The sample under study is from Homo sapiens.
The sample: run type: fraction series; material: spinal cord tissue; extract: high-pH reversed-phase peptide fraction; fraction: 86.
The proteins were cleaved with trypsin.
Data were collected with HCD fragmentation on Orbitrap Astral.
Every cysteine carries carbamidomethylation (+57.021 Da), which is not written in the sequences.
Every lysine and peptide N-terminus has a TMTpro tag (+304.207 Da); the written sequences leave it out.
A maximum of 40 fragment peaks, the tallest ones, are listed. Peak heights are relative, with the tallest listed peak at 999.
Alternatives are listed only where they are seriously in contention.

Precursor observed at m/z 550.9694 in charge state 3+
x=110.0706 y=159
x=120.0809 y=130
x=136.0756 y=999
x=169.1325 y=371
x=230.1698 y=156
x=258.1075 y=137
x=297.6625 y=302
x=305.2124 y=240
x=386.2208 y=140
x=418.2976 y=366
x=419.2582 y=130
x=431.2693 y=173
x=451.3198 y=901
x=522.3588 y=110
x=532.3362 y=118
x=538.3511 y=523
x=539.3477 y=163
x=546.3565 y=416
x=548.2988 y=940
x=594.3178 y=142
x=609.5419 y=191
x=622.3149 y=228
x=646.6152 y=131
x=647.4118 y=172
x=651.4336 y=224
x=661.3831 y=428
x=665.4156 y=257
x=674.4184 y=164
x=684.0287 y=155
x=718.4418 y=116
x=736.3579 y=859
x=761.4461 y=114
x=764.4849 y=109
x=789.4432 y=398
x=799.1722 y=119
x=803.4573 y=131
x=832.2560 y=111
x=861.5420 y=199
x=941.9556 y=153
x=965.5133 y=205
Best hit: D[-18.0106]GYNYTLSK
ID confidence: 85%
Formula: C63[13C]14H117N13[15N]4O22
Bonds covered: 5 of 8
Species: Homo sapiens
Neutral mass: 1649.886 Da
Peak identities: {"451.3198": "y1", "538.3511": "y2", "651.4336": "y3", "622.3149": "b3", "736.3579": "b4", "594.3178": "a3", "136.0756": "immonium Y", "305.2124": "intact tag"}